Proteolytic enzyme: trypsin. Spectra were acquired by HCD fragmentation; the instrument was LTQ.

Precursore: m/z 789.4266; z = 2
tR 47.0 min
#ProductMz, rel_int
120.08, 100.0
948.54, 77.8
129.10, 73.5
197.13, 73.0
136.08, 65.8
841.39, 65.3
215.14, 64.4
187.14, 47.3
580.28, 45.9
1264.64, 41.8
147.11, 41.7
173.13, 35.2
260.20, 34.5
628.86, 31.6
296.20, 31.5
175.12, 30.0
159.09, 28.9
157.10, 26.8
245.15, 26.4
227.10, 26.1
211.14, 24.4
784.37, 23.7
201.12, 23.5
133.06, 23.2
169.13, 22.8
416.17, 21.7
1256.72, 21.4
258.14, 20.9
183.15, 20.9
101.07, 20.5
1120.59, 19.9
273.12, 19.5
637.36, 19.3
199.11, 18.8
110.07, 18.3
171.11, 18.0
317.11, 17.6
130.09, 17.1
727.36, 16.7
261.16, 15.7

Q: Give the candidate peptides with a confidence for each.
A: LTVGSGDPTLTFELK
Match probability: 99%

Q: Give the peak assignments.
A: 120.08 is F immonium; 129.10 is y1-H2O; 130.09 is y1-NH3; 147.11 is y1; 157.10 is int(VG); 171.11 is int(PT-CO); 173.13 is int(TV-CO); 187.14 is a2; 197.13 is b2-H2O; 199.11 is int(PT); 201.12 is int(TV); 215.14 is b2; 258.14 is int(TVG); 260.20 is y2; 296.20 is b3-H2O; 317.11 is int(GSGD); 637.36 is y5; 727.36 is b8; 948.54 is y8; 1120.59 is y10; 1264.64 is y12

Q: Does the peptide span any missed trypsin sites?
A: None.